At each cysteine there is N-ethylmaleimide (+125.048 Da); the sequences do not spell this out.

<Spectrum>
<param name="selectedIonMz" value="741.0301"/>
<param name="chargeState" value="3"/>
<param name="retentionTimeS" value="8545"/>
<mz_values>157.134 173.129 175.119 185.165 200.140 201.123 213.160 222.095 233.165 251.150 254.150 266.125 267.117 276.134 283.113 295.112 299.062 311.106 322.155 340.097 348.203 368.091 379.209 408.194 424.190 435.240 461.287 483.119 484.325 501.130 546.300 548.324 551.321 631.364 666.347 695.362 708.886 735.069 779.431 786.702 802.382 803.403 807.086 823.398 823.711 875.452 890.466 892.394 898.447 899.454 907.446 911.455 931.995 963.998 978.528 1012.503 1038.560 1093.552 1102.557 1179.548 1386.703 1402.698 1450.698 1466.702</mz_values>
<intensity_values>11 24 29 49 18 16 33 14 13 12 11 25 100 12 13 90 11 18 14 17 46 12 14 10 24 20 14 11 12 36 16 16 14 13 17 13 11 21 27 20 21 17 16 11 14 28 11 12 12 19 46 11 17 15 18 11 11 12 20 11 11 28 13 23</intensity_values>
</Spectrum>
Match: MYIPLHPATADTSQM(ox)LIM(ox)R
How sure: 0.99
Other contenders: none in contention
Mods: oxidation on M15 and oxidation on M18 | Precursor mass error: -2.5 ppm | Explained intensity: 44% | Source protein: Protein mahjong (mahj, Q9W2F2) | Location: 376-394 | Stretches of unproven order: M1-Y2, P4-L5, P7-Q14
What each peak is: a2 = 267.117, b2 = 295.112, int(PLH) = 348.203, y16++ = 907.446, y1 = 175.119, y13-CH4SO = 1402.698, y16-CH4SO++ = 875.452, y13 = 1466.702, y14++ = 802.382, y3 = 435.240, y17-CH4SO++ = 931.995, y4 = 548.324, y17++ = 963.998, y2 = 322.155, int(IPLH) = 461.287, y5-CH4SO = 631.364, y5 = 695.362, y4-CH4SO = 484.325, y16-H2O++ = 898.447, y10-H2O = 1179.548, b3 = 408.194

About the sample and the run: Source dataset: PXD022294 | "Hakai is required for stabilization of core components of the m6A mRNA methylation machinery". The sample comes from Drosophila melanogaster. Recorded for this sample: strain: S2R+; material: cells; genotype: control knockdown (lacZ dsRNA). The protease here was trypsin. Mass spectrometer: Q Exactive Plus. Fragmentation method: HCD.